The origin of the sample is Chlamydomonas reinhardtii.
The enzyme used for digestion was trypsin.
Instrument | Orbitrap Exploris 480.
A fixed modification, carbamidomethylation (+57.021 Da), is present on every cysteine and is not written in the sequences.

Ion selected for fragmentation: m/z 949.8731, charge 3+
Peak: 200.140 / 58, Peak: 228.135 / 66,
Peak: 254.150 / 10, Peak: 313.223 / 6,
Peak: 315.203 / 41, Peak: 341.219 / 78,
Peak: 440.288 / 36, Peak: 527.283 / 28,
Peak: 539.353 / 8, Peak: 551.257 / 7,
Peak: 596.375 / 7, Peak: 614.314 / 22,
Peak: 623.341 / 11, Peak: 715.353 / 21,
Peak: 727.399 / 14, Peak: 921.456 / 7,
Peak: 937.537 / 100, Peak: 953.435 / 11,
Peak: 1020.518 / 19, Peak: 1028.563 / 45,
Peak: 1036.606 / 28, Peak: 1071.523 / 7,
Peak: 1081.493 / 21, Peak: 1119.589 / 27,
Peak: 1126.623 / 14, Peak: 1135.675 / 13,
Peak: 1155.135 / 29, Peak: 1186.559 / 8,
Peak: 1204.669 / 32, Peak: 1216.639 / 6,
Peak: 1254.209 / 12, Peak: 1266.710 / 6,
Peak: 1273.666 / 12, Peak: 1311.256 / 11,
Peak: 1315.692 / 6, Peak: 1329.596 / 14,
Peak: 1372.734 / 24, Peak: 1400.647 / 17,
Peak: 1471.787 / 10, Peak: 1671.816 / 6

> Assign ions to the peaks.
y3 (315.203) | y5 (527.283) | y6 (614.314) | y7 (727.399) | y9 (937.537) | y10 (1036.606) | y11 (1135.675) | y12 (1266.710) | y19^2+ (1028.563) | y21^2+ (1126.623) | y22^2+ (1155.135) | y23^2+ (1204.669) | y24^2+ (1254.209) | b2 (228.135) | b3 (341.219) | b4 (440.288) | b5 (539.353) | b6 (596.375) | a2 (200.140) | a3 (313.223) | int(VGP) (254.150) | int(PILSPD) (623.341)

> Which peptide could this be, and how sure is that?
- NILVVGPVPGKKYSEMVVPILSPDPAK, probability 99%

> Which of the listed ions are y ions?
y3, y5, y6, y7, y9, y10, y11, y12, y19, y21, y22, y23 and y24.

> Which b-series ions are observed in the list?
b2, b3, b4, b5 and b6.

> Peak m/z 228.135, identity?
The signal at m/z 228.135 is annotated b2: the first 2 residues (NI), charge 1+.

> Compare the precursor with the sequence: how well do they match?
Computed m/z 949.8733, giving -0.2 ppm error.